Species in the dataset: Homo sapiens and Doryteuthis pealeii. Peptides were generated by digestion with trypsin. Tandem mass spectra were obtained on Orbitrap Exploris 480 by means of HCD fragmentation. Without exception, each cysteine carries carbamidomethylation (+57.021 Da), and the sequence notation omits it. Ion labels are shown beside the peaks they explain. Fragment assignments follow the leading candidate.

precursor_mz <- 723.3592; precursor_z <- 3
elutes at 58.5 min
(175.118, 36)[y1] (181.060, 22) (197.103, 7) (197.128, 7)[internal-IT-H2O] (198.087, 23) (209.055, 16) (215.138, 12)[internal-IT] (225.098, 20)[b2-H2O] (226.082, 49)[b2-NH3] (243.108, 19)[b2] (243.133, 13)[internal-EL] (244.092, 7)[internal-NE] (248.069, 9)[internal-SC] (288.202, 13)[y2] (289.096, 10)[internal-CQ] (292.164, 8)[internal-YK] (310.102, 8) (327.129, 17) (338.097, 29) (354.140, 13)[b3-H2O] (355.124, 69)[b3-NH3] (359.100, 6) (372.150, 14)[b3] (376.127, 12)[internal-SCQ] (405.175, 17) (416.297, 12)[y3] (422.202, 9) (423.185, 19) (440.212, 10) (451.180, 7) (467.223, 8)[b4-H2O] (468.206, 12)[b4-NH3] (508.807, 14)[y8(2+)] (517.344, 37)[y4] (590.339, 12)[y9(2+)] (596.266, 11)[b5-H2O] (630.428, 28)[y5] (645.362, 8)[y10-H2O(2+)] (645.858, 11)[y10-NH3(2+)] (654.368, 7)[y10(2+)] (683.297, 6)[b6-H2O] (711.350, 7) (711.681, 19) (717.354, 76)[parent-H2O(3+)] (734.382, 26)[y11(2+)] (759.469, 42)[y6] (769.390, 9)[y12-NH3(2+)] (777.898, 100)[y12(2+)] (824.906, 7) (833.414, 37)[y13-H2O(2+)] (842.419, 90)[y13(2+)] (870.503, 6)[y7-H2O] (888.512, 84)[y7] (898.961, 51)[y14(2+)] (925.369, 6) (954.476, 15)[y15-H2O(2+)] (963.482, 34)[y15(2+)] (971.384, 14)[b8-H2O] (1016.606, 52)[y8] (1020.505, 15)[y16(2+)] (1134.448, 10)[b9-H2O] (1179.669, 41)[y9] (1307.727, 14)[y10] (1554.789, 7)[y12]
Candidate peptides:
1. QNELESCQYKEEITKLR (0.99)
Theoretical neutral mass: 2167.0579 Da | Error: -1.0 ppm | Matched intensity: 84% | Bond coverage: 16 of 16 | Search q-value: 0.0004 | Precursor neutral mass: 2167.056 Da